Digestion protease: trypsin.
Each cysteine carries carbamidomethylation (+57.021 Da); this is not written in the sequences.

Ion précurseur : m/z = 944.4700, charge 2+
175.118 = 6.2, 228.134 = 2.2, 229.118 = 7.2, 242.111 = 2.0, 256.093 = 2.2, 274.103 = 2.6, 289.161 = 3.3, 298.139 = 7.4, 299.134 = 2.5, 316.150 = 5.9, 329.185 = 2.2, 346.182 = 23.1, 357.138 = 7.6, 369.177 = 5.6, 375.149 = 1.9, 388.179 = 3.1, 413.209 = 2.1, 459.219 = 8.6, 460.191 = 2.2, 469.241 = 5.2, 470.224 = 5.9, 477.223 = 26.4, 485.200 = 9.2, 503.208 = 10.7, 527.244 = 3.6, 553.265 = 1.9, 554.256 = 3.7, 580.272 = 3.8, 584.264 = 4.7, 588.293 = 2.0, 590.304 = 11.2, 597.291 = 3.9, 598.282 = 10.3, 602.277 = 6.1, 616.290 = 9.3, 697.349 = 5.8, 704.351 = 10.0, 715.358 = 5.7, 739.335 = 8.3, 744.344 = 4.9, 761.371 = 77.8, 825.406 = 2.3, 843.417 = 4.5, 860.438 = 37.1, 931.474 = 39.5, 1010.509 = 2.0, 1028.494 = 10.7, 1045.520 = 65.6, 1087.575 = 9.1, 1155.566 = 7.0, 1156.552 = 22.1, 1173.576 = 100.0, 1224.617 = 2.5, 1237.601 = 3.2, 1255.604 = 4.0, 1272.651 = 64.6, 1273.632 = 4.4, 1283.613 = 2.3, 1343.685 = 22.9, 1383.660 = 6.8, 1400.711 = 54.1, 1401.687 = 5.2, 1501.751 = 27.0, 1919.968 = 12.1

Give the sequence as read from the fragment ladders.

The precursor has m/z 944.4700 and charge 2+, which gives a neutral mass of 1886.925 Da.

y-ion series, C-terminus onward, starting at 19.018 (water plus a proton):
y1 175.118: +156.100 = R
y2 289.161: +114.043 = N
y3 346.182: +57.021 = G
y4 477.223: +131.041 = M
y5 590.304: +113.081 = L/I
y6 704.351: +114.047 = N
y7 761.371: +57.020 = G
y8 860.438: +99.067 = V
y9 931.474: +71.036 = A
y10 1045.520: +114.046 = N
y11 1173.576: +128.056 = Q
y12 1272.651: +99.075 = V
y13 1343.685: +71.034 = A
y14 1400.711: +57.026 = G
y15 1501.751: +101.040 = T
Beyond the last y ion, up to the whole peptide (MH+): 386.18 = a stretch that the mass alone does not identify

b series | from N-terminus | start H+ (1.007):
b2 229.118: +228.111 = a gap consistent with D + L/I, or E + V, or M + P
b3 316.150: +87.032 = S
b ion 616.290: +300.140 = a gap consistent with H + Y, or N + W
b ion 715.358: +99.068 = V
b ion 843.417: +128.059 = Q
b ion 1028.494: +185.077 = a gap consistent with A + N, or G + Q

Across the two ladders, b 316.150 to the complement of y 1501.751: 71.04 = A

These singly charged ions give only part of the sequence: {228.111}SATGAVQNAVGNLMGNR. Read L as L or I.

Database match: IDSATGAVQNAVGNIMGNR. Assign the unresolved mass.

Gap 228.111 -> ID (228.111)
Peptide mass: 1886.927 Da (calculated).

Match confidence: 0.99
Fragment ions:
m/z 175.118: y1
m/z 289.161: y2
m/z 346.182: y3
m/z 477.223: y4
m/z 590.304: y5
m/z 704.351: y6
m/z 761.371: y7
m/z 860.438: y8
m/z 931.474: y9
m/z 1045.520: y10
m/z 1173.576: y11
m/z 1272.651: y12
m/z 1343.685: y13
m/z 1400.711: y14
m/z 1501.751: y15
m/z 229.118: b2
m/z 316.150: b3
m/z 616.290: b7
m/z 715.358: b8
m/z 843.417: b9
m/z 1028.494: b11
m/z 460.191: y4-NH3
m/z 744.344: y7-NH3
m/z 1156.552: y11-NH3
m/z 1255.604: y12-NH3
m/z 1383.660: y14-NH3
m/z 298.139: b3-H2O
m/z 369.177: b4-H2O
m/z 470.224: b5-H2O
m/z 527.244: b6-H2O
m/z 598.282: b7-H2O
m/z 697.349: b8-H2O
m/z 825.406: b9-H2O
m/z 588.293: a7
m/z 228.134: int VQ
m/z 256.093: int DSA-H2O
m/z 274.103: int DSA
m/z 375.149: int DSAT